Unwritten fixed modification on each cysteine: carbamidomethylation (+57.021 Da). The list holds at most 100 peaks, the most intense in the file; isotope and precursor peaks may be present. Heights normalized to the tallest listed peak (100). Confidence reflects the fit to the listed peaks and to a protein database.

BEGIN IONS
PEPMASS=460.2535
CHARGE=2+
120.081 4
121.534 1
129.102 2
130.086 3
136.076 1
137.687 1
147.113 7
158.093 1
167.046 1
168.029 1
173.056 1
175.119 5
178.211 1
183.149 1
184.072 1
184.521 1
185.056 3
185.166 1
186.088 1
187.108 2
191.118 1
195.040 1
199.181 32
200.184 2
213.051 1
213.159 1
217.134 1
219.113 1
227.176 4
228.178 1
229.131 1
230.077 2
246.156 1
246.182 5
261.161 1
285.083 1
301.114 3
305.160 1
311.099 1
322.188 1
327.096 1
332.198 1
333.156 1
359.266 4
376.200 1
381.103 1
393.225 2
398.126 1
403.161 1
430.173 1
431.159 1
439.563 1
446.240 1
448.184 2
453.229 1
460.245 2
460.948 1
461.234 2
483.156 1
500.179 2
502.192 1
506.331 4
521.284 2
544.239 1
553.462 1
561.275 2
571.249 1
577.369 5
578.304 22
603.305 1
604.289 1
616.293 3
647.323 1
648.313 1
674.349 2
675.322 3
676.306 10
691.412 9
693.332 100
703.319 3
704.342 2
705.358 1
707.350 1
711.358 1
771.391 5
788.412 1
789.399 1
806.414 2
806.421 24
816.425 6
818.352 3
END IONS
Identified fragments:
- imm(F), 120.081
- y1-NH3, 158.093
- internal N[Deamidated]G, 173.056
- y1, 175.119
- internal GQ, 186.088
- internal FA-CO, 191.118
- a2, 199.181
- a2 iso1, 200.184
- internal FA, 219.113
- b2, 227.176
- b2 iso1, 228.178
- y2-NH3, 229.131
- y2, 246.156
- internal N[Deamidated]GQ, 301.114
- internal GQF, 333.156
- y3-NH3, 376.200
- y3, 393.225
- internal N[Deamidated]GQF, 448.184
- y4, 521.284
- y5-NH3, 561.275
- y5, 578.304
- b6, 674.349
- y6-NH3, 676.306
- y6, 693.332
- y7, 806.414
Ranking:
#1 LLN[Deamidated]GQFAR, probability 0.99
Elemental formula: C41H66N12O12
Mass error: +0.1 ppm
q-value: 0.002
Organism: Trichoplusia ni
Order not fixed by the main ion series: none

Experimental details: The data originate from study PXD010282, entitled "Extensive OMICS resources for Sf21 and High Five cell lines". The study's record names Spodoptera frugiperda and Trichoplusia ni. Conditions of this sample: strain: High Five; material: cells; extract: tryptic peptides, high pH reversed-phase prefractionated; method: MaxQuant Andromeda peak list, HCD FTMS. Proteolysis was carried out with trypsin. These are deconvoluted peaks, so an ion of higher charge, the precursor included, can appear at its 1+ m/z.